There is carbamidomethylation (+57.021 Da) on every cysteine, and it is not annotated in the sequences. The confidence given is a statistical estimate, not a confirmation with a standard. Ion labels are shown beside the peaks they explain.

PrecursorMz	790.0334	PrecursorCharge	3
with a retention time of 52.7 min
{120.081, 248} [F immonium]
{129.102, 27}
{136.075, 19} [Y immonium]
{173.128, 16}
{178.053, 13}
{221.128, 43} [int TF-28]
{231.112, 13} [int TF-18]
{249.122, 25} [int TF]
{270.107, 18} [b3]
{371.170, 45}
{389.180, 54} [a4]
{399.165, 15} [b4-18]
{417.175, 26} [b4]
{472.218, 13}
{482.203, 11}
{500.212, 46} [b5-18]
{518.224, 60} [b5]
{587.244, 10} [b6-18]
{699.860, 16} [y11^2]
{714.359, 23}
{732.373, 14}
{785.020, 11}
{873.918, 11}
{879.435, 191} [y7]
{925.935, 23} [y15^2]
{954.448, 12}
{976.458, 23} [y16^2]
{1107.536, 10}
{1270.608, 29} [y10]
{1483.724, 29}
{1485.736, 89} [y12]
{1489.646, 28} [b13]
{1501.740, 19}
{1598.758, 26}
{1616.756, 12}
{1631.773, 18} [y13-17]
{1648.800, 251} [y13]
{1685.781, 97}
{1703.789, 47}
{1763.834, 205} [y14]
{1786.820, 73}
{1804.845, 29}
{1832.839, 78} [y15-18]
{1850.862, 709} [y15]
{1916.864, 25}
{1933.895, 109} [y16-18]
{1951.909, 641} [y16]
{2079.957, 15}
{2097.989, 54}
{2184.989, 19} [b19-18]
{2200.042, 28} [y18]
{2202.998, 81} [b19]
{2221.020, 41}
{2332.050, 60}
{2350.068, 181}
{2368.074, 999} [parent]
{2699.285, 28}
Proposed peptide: (pyro)-QGTFTSDYSKYLDSRRAQDF
P(correct): 0.99
Other candidates: -
Chemical formula: C104H150N28O36 | Bond coverage: 11 of 19 | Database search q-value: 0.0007 | Observed mass: 2367.078 Da

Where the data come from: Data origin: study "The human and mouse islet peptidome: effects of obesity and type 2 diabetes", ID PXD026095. The study's record names Homo sapiens and Mus musculus. These peptides were analyzed without prior protease digestion. Measured on Q Exactive.